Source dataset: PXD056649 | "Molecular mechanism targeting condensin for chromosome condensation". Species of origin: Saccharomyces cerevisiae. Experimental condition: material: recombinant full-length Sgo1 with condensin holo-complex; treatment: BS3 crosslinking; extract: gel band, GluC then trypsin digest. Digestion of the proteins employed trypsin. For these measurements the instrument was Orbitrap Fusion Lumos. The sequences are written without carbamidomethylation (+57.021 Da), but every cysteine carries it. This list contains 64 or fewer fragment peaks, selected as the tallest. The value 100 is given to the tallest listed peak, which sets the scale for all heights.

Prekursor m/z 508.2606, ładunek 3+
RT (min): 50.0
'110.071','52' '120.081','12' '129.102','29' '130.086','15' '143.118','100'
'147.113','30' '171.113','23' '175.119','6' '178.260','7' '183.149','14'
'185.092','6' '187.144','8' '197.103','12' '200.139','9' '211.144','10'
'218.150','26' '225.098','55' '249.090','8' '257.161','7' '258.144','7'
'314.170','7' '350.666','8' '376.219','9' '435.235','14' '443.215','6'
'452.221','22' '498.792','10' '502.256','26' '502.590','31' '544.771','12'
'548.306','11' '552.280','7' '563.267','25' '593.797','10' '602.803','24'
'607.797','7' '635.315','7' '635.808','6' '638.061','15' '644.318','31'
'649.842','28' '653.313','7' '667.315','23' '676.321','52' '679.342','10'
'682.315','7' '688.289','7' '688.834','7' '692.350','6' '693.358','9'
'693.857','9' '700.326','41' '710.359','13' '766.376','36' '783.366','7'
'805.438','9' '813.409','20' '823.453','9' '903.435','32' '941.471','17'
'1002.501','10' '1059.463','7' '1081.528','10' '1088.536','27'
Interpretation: HSPIFQIHSEEAK - secure, 99%
Modifications: none
Calculated monoisotopic mass: 1521.7576 Da
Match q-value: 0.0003
Observed mass: 1521.760 Da
Labelled peaks:
'110.071','52'(H immonium) '120.081','12'(F immonium) '129.102','29'(y1-H2O) '130.086','15'(y1-NH3) '143.118','100'(?)
'147.113','30'(y1) '171.113','23'(?) '175.119','6'(?) '178.260','7'(?) '183.149','14'(internal PI-CO)
'185.092','6'(internal SP) '187.144','8'(?) '197.103','12'(a2) '200.139','9'(y2-H2O) '211.144','10'(internal PI)
'218.150','26'(y2) '225.098','55'(b2) '249.090','8'(?) '257.161','7'(?) '258.144','7'(?)
'314.170','7'(?) '350.666','8'(y6++) '376.219','9'(?) '435.235','14'(b4) '443.215','6'(?)
'452.221','22'(?) '498.792','10'(?) '502.256','26'(precursor-H2O+++) '502.590','31'(precursor-H2O+++ iso1) '544.771','12'(y9++)
'548.306','11'(?) '552.280','7'(?) '563.267','25'(y5) '593.797','10'(?) '602.803','24'(?)
'607.797','7'(?) '635.315','7'(?) '635.808','6'(?) '638.061','15'(?) '644.318','31'(?)
'649.842','28'(y11++) '653.313','7'(b11++) '667.315','23'(?) '676.321','52'(?) '679.342','10'(?)
'682.315','7'(y6-H2O) '688.289','7'(?) '688.834','7'(b12++) '692.350','6'(b6-H2O) '693.358','9'(y12++)
'693.857','9'(y12++ iso1) '700.326','41'(y6) '710.359','13'(b6) '766.376','36'(?) '783.366','7'(?)
'805.438','9'(b7-H2O) '813.409','20'(y7) '823.453','9'(b7) '903.435','32'(?) '941.471','17'(y8)
'1002.501','10'(?) '1059.463','7'(?) '1081.528','10'(?) '1088.536','27'(y9)